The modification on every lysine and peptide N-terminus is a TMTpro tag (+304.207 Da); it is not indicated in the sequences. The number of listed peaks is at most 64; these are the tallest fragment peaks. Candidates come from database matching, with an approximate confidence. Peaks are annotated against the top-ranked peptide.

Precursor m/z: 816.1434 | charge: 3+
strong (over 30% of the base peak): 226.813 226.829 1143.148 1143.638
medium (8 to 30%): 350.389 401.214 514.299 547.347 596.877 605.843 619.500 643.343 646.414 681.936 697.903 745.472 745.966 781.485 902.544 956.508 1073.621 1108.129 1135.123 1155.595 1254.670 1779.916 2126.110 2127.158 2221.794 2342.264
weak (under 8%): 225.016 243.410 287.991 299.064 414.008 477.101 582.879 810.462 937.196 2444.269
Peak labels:
401.214 → y3
514.299 → y4
547.347 → b4++
596.877 → b5++
643.343 → y5
646.414 → b6++
681.936 → b7++
745.966 → b8++
781.485 → b9++
810.462 → precursor-NH3+++
902.544 → b11++
956.508 → y8
1155.595 → y10
1254.670 → y11
Leading candidate: NIKEVVAQAIEELPER
Confidence in the match: near certain, 99%
Modifications: only the fixed ones | Chemical formula: C96[13C]14H186N24[15N]4O33 | Calculated mass: 2445.4088 Da | Matched intensity: 27% | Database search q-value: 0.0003 | Protein's organism: Bdellovibrio bacteriovorus | Stretches of unproven order: N1-E4, I10-E11, P14-R16

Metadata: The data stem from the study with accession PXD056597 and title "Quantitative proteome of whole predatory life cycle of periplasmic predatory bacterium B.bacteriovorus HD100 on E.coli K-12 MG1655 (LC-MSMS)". Source organism: Bdellovibrio bacteriovorus HD100. The sample: strain: HD100 and K-12 MG1655; material: cell pellet; genotype: wild type; medium: Ca/HEPES buffer. Proteolytic enzyme: trypsin. Acquisition was done on Orbitrap Fusion Lumos.